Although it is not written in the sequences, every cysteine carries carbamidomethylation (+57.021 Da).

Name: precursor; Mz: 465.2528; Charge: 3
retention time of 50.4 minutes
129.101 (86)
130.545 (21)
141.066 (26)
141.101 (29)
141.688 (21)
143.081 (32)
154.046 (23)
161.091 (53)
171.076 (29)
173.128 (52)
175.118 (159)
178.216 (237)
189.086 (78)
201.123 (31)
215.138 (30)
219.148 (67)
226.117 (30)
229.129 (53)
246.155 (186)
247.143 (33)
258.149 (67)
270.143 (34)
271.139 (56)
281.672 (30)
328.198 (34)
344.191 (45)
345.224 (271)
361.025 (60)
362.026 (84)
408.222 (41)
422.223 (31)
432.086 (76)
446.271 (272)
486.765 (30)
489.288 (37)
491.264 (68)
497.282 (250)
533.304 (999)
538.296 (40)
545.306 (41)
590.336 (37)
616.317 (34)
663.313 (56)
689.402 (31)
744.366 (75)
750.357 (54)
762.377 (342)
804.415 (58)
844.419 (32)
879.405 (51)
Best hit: TK[+114.0429]FVDGVSTVAR
Probability correct: 99%
Modified residues: a diglycine remnant of ubiquitin on K2
Matched intensity: 67%
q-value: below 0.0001
Source protein: Structural maintenance of chromosomes protein 2 (SMC2, O95347)
Residues: 1159-1170
Order not shown by the fragments: T1-K2
Fragment matches:
mz,ion
161.091,ST-CO internal
171.076,ST-H2O internal
173.128,TV-CO internal
175.118,y1
189.086,ST internal
201.123,TV internal
219.148,FV-CO internal
229.129,y2-NH3
246.155,y2
247.143,FV internal
258.149,y5-H2O++
328.198,y3-NH3
344.191,b2
345.224,y3
422.223,b7-H2O++
446.271,y4
491.264,b3
533.304,y5
590.336,b4
689.402,y7
744.366,b6-H2O
762.377,b6
804.415,y8
844.419,b7-NH3

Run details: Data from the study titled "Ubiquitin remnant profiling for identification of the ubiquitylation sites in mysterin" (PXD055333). Organism: Homo sapiens. The sample was digested using trypsin. Fragment spectra were generated by HCD and measured on Orbitrap Fusion Lumos.